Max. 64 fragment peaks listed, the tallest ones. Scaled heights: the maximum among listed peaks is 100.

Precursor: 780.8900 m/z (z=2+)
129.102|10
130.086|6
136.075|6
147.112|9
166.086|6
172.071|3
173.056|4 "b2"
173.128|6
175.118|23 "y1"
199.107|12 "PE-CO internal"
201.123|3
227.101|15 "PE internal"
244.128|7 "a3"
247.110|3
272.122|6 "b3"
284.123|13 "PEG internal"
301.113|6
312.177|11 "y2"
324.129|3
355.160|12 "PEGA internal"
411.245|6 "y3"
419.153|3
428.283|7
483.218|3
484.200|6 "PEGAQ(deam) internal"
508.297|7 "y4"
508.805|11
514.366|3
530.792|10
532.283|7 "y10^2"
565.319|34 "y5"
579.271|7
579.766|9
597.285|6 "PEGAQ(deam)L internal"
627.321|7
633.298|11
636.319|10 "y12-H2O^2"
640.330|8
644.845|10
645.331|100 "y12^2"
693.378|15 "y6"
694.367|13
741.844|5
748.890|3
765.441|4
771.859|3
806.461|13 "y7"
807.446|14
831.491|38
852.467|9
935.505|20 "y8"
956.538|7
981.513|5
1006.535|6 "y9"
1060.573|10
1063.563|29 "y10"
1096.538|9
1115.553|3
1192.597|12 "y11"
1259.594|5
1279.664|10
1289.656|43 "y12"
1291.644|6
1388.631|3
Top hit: DGVPEGAQ(deam)LQGPVHR
Confidence: 0.70
Other possibilities: DGVPEGAQLQ(deam)GPVHR 0.30
These differ only in where the modification sits.
Observed mass: 1559.765 Da

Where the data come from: Material from Homo sapiens was analysed. Conditions of this sample: run type: fraction series; strain: HEK293; material: cells; dose: 1 mg peptide; fraction: 03. The digesting enzyme was trypsin. Acquired with HCD fragmentation.